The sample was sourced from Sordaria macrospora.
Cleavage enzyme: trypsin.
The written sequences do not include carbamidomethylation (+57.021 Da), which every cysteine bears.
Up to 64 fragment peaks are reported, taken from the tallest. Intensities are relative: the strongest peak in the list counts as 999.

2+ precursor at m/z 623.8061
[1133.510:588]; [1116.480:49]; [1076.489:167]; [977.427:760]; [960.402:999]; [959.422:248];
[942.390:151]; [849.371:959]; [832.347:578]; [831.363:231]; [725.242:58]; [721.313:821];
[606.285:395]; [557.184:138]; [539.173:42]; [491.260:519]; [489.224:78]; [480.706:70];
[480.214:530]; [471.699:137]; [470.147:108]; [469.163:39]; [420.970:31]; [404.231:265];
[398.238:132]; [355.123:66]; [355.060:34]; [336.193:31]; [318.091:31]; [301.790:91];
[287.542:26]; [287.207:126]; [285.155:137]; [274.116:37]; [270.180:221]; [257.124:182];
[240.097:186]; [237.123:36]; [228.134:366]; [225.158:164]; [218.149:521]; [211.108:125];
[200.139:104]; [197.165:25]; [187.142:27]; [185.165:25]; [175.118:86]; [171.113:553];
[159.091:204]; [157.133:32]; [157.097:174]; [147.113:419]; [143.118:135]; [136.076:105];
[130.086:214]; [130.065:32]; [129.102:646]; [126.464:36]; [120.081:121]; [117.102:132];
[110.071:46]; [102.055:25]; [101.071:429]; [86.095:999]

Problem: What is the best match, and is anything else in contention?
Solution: LGVQQDDSWAK
How sure: secure, 99%

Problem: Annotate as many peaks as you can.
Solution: y8-NH3 at 960.402, immonium L/I at 86.095, y7 at 849.371, y6 at 721.313, y8 at 977.427, y1-H2O at 129.102, y10 at 1133.510, y7-NH3 at 832.347, b2 at 171.113, y8-H2O 2+ at 480.214, y2 at 218.149, y4 at 491.260, immonium Q at 101.071, y1 at 147.113, y5 at 606.285, internal VQ at 228.134, y3 at 404.231, y8-H2O at 959.422, y7-H2O at 831.363, b3 at 270.180, y1-NH3 at 130.086, immonium W at 159.091, internal QQ at 257.124, internal GV at 157.097, y9 at 1076.489, internal GVQ at 285.155, a2 at 143.118, b4 at 398.238, y2-H2O at 200.139, y8 2+ at 489.224, y8-NH3 2+ at 480.706, y10-NH3 at 1116.480, internal SW at 274.116, internal DDS at 318.091